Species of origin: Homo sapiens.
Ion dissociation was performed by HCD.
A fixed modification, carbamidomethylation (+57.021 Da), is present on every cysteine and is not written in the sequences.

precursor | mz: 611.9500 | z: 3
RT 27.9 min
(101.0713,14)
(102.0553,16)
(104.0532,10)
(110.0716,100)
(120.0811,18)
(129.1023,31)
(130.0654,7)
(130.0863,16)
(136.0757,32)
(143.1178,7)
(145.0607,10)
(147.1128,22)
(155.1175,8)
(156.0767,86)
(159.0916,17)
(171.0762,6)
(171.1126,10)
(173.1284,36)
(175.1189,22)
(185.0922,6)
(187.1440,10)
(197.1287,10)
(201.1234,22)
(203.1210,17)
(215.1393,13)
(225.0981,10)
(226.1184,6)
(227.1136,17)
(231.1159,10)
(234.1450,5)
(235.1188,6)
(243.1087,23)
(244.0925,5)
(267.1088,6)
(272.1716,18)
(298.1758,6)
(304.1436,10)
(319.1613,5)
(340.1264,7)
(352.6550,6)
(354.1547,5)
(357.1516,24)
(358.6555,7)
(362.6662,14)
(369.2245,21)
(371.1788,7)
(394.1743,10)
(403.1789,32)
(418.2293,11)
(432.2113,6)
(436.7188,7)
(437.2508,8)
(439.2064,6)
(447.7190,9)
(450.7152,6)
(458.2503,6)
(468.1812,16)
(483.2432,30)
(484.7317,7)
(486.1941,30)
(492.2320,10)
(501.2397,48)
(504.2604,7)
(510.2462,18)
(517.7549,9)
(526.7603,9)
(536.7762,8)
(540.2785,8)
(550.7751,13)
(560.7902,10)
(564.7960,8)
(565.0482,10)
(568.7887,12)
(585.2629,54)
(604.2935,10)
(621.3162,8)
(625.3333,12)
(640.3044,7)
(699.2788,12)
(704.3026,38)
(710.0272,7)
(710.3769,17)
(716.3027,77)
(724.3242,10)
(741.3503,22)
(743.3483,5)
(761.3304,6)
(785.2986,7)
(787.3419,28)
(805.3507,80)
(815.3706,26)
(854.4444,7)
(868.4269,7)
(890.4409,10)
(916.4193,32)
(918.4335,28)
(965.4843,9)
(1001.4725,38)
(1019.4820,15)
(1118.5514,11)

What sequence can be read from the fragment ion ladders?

Precursor m/z 611.9500 at 3+ works out to 1832.828 Da neutral mass.

With water plus a proton (19.018) as the starting point, the y ladder from the C-terminus reads:
y1 156.0767: +137.0589 = H
y2 243.1087: +87.0320 = S
y3 357.1516: +114.0429 = N
y4 486.1941: +129.0425 = E
y5 585.2629: +99.0688 = V
y6 716.3027: +131.0398 = M
y7 815.3706: +99.0679 = V
y8 916.4193: +101.0487 = T
Subtracting the last y ion from MH+: 917.42 = a gap of unknown composition

Series: b; read from: N-terminus; start: a proton (1.007):
b2 304.1436: +303.1363 = tentatively M(+15.99) + R, order unknown
b? 704.3026: +400.1590 = a gap of unknown composition
b? 805.3507: +101.0481 = T
b? 918.4335: +113.0828 = L/I
b? 1019.4820: +101.0485 = T
b? 1118.5514: +99.0694 = V

What the steps support is [303.1363][400.1590]TLTVMVENSH; they leave the rest open. Leu and Ile weigh the same, so both are written L.

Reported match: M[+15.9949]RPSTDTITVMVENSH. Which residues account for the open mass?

Gap 303.1363 -> M[+15.9949]R (303.137)
Gap 400.1590 -> PSTD (400.159)
The whole peptide comes to 1832.840 Da, against 1832.828 measured.

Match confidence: highly likely
Peak assignments:
- 156.0767: y1+
- 243.1087: y2+
- 357.1516: y3+
- 486.1941: y4+
- 585.2629: y5+
- 716.3027: y6+
- 358.6555: y6++
- 815.3706: y7+
- 916.4193: y8+
- 304.1436: b2+
- 704.3026: b6+
- 352.6550: b6++
- 805.3507: b7+
- 403.1789: b7++
- 918.4335: b8+
- 1019.4820: b9+
- 510.2462: b9++
- 1118.5514: b10+
- 225.0981: y2-H2O+
- 340.1264: y3-NH3+
- 468.1812: y4-H2O+
- 699.2788: y6-NH3+
- 640.3044: b6-CH4SO+
- 741.3503: b7-CH4SO+
- 787.3419: b7-H2O+
- 394.1743: b7-H2O++
- 450.7152: b8-H2O++
- 1001.4725: b9-H2O+
- 501.2397: b9-H2O++
- 550.7751: b10-H2O++
- 890.4409: a8+
- 173.1284: TV-CO internal
- 185.0922: PS internal
- 187.1440: TI-CO internal
- 197.1287: TI-H2O internal
- 201.1234: TV internal
- 203.1210: VM-CO internal
- 215.1393: TI internal
- 231.1159: VM internal
- 244.0925: EN internal
- 102.0553: imm E
- 104.0532: imm M
- 110.0716: imm H